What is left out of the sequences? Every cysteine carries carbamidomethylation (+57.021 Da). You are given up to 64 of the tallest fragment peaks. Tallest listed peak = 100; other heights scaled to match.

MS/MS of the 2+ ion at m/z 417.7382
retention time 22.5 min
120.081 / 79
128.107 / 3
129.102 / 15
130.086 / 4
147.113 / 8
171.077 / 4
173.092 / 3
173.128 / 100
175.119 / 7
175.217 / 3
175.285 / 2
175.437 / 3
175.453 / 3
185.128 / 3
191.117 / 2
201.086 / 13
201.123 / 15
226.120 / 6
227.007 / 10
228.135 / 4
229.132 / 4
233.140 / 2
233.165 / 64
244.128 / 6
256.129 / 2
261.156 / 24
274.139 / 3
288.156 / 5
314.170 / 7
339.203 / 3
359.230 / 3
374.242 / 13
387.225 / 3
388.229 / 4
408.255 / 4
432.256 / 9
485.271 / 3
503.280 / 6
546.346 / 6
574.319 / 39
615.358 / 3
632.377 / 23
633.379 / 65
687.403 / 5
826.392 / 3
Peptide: FLAELNK (75%); FIAEVQK (20%)
More than one peptide fits the precursor and some of the fragments.
Assigned peaks (top candidate): immonium F = 120.081, a2 = 233.165, b5 = 574.319, b2 = 261.156, y1-H2O = 129.102, internal AE = 201.086, y3 = 374.242, y1 = 147.113, internal LAE = 314.170, y2-NH3 = 244.128, y4 = 503.280, y6 = 687.403, y1-NH3 = 130.086, internal LN = 228.135, internal LA = 185.128, internal AE-CO = 173.092, y4-H2O = 485.271

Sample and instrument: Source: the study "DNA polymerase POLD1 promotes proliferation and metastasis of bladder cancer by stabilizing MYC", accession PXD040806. Organism of origin: Homo sapiens. Sample conditions: strain: HEK 293T; material: cells; extract: anti-Flag immunoprecipitate. Digestion protease: trypsin. The measurements used Orbitrap Exploris 480 as the mass spectrometer and HCD for fragmentation.